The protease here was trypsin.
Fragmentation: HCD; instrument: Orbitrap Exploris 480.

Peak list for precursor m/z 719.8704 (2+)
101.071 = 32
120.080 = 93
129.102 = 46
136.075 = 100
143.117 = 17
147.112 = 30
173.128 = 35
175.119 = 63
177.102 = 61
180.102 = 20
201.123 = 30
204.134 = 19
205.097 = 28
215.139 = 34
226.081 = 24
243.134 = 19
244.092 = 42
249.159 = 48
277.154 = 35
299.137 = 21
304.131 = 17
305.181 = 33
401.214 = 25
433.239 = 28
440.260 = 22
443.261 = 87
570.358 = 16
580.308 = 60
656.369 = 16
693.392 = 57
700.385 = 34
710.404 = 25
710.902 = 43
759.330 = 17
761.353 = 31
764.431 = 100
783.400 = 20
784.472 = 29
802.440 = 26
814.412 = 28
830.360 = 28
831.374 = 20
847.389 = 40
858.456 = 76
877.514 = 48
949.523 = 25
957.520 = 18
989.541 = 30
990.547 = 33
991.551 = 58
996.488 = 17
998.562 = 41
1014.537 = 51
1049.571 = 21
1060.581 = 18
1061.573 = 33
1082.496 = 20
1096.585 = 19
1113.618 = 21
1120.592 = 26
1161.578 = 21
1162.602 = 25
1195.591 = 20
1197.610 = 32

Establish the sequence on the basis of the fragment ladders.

With a charge of 2+, the precursor at m/z 719.8704 amounts to 1437.726 Da as a neutral molecule.

y series, C-terminal residue first, counted from water plus a proton (19.018):
y1 147.112: +128.094 = K
y2 204.134: +57.022 = G
y3 305.181: +101.047 = T
y4 433.239: +128.058 = Q
y5 580.308: +147.069 = F
y6 693.392: +113.084 = L/I
y7 764.431: +71.039 = A
y8 877.514: +113.083 = L/I
y9 991.551: +114.037 = N
y10 1120.592: +129.041 = E
Interval from the last y ion to the full peptide (MH+): 318.14 = an unresolved gap

Result: (318.14 Da)ENLALFQTGK, incomplete where a mass is shown. L = Leu or Ile.

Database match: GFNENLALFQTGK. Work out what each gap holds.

- GFN: calculated 318.133, observed 318.14
The whole peptide comes to 1437.725 Da, against 1437.726 measured.

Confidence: 99%
Assigned peaks:
101.071  Imm-Q
120.080  Imm-F
129.102  y1-H2O
147.112  y1
177.102  a2
204.134  y2
205.097  b2
305.181  y3
433.239  y4
580.308  y5
693.392  y6
764.431  y7
877.514  y8
991.551  y9
1120.592  y10